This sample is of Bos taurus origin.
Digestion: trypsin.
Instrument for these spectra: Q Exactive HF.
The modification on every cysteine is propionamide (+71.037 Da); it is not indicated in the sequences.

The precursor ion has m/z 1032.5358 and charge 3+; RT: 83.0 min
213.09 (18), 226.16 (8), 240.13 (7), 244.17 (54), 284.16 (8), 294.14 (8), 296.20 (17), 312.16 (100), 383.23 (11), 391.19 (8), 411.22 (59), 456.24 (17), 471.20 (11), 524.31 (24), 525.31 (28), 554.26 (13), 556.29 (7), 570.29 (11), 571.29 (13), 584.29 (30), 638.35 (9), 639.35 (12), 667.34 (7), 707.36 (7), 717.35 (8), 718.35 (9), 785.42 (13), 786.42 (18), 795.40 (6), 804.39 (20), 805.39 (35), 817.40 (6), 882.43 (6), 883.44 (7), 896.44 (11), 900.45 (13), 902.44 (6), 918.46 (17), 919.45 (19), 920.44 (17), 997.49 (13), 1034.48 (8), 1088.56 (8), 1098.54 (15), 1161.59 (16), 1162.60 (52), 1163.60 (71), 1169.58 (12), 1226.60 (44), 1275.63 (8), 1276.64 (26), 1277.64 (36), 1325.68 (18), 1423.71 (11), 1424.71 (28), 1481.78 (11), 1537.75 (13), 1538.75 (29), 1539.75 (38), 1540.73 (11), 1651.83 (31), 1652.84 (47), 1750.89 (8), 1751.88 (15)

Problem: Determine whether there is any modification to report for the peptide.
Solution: Negative.

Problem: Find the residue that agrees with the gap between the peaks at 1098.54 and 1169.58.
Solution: The match is alanine (A): gap 71.04, residue mass 71.04.

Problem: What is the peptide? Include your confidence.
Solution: GCPAALPLSNLYETLGVVGATTTQLYTDR
Match confidence: probable

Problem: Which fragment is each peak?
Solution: 391.19: y3; 554.26: y4; 667.34: y5; 795.40: y6; 896.44: y7; 997.49: y8; 1098.54: y9; 1169.58: y10; 1226.60: y11; 1325.68: y12; 1481.78: y14; 471.20: b5; 584.29: b6; 556.29: a6

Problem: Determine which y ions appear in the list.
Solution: y3, y4, y5, y6, y7, y8, y9, y10, y11, y12 and y14.